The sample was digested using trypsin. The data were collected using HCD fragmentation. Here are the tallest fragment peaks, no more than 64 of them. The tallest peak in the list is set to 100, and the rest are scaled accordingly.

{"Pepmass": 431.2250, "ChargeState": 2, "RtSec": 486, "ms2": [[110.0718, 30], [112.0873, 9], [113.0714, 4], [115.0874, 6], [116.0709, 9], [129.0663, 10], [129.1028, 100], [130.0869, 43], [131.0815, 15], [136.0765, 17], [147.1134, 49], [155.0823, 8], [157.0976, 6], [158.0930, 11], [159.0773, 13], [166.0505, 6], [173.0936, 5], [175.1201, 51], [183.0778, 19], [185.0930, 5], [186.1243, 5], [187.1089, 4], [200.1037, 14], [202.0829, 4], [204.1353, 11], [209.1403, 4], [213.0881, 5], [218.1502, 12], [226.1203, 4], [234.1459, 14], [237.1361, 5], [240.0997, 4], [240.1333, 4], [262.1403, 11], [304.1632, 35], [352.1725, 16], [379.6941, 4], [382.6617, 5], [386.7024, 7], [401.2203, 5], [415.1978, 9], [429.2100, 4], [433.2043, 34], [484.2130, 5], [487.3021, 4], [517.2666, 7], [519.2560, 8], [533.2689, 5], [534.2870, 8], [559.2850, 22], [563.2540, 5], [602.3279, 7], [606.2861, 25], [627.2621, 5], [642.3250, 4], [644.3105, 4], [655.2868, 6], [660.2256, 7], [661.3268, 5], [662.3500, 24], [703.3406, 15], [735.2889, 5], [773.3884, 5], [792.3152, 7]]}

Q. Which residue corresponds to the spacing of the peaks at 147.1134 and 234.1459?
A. The peaks are 87.0325 apart, matching serine (S) with residue mass 87.0320.

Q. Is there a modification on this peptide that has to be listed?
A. Negative.

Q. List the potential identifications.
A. AQGASNVSK, very high

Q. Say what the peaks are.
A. y1-H2O 129.10, y1-NH3 130.09, y1 147.11, b2-NH3 183.08, b2 200.10, y2 234.15, b3-NH3 240.10, y8-H2O²⁺ 386.70, b5 415.20, y5-NH3 517.27, y5 534.29, y7 662.35, y8-NH3 773.39